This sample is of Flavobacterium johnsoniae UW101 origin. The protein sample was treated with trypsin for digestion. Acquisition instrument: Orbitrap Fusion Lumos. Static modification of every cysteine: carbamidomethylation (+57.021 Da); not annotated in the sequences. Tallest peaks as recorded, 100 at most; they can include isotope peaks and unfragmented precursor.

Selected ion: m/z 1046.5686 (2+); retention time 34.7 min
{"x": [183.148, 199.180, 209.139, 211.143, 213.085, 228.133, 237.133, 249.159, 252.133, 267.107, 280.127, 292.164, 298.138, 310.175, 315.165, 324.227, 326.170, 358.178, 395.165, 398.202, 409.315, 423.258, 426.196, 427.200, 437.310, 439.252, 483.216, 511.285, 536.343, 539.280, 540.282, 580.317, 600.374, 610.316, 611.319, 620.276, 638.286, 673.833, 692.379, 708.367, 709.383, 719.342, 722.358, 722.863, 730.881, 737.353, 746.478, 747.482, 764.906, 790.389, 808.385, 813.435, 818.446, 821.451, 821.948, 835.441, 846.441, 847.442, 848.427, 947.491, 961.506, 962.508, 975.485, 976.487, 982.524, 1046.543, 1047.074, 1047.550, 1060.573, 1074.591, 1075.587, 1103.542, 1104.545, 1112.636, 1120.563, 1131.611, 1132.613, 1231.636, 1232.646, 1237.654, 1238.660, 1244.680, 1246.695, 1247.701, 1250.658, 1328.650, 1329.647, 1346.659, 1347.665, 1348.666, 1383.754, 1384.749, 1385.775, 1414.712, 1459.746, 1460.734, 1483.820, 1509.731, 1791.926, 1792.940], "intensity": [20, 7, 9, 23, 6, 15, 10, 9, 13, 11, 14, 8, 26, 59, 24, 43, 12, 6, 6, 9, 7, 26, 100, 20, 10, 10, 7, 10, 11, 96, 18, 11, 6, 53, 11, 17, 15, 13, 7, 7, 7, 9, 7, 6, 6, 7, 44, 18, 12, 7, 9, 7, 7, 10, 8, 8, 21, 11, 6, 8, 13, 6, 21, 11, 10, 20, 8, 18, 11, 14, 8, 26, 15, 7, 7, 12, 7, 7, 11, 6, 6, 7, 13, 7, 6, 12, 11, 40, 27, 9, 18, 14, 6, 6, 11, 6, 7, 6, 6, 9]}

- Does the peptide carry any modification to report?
  Yes. The peptide carries the following: cyclisation to pyroglutamate on the N-terminus.

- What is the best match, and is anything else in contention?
  - (-17.03)-QSVQLAVHEQKDPLLIYK, probability 99%

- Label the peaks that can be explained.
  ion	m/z
internal-PL-CO	183.148
internal-VH-CO	209.139
internal-PL	211.143
internal-DP	213.085
internal-VQ	228.133
internal-VH	237.133
internal-HE	267.107
b3-H2O	280.127
y2-H2O	292.164
b3	298.138
y2	310.175
internal-SVQ	315.165
internal-PLL	324.227
internal-DPL	326.170
internal-HEQ	395.165
a4	398.202
y3	423.258
b4	426.196
b4 isotope	427.200
internal-PLLI	437.310
internal-DPLL	439.252
a5	511.285
y4	536.343
b5	539.280
b5 isotope	540.282
internal-PLLIY	600.374
b6	610.316
b6 isotope	611.319
b12++	673.833
y11++	692.379
b7	709.383
b13++	722.358
b13++ isotope	722.863
y6	746.478
y6 isotope	747.482
a8	818.446
b15++	835.441
b8	846.441
b8 isotope	847.442
a9	947.491
b9	975.485
b9 isotope	976.487
b10	1103.542
b10 isotope	1104.545
b11	1231.636
b11 isotope	1232.646
y10	1246.695
y10 isotope	1247.701
b12-H2O	1328.650
b12-H2O isotope	1329.647
b12	1346.659
b12 isotope	1347.665
b12 2nd isotope	1348.666
y11	1383.754
y11 isotope	1384.749